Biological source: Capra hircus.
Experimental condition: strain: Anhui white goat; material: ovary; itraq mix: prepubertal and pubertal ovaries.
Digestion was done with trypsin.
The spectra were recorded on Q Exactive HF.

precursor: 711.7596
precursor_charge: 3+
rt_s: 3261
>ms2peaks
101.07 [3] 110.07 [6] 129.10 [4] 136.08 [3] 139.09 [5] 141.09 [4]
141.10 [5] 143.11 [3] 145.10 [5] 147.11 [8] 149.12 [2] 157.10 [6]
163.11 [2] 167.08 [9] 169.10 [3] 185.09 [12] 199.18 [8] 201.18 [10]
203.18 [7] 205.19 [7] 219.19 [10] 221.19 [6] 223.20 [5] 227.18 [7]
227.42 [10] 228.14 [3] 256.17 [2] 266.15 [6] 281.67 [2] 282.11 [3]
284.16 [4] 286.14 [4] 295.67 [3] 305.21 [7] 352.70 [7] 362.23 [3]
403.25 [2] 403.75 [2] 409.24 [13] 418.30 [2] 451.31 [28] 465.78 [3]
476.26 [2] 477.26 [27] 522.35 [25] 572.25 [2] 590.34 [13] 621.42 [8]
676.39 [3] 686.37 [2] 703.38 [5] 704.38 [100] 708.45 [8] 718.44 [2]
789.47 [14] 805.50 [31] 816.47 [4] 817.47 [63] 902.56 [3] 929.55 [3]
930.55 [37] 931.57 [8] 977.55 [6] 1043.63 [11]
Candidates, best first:
1. [+304.2054]-GDINILLIGDPSVAK[+304.2054] 99%
Mods: an iTRAQ 8-plex tag on the N-terminus and an iTRAQ 8-plex tag on K15
Error: -4.5 ppm
Share of listed intensity explained: 70%
Bond coverage: 13 of 14
From protein: DNA replication licensing factor MCM3 (MCM3, A0A452FDQ4)
Protein positions: 337-351
Residues whose order the peaks leave open: G9-D10
Peak identities: b4 = 704.38, b5 = 817.47, b6 = 930.55, y5 = 805.50, y1 = 451.31, b2 = 477.26, y2 = 522.35, a5 = 789.47, b3 = 590.34, internal PS = 185.09, b7 = 1043.63, internal PS-H2O = 167.08, y4 = 708.45, internal IL-CO = 199.18, y3 = 621.42, internal IL = 227.18, y7 = 977.55, internal PS-CO = 157.10, internal PSV-H2O = 266.15, internal PSV = 284.16, a4 = 676.39, b1 = 362.23, a6 = 902.56, y5++ isotope = 403.75, y5++ = 403.25, b4-H2O = 686.37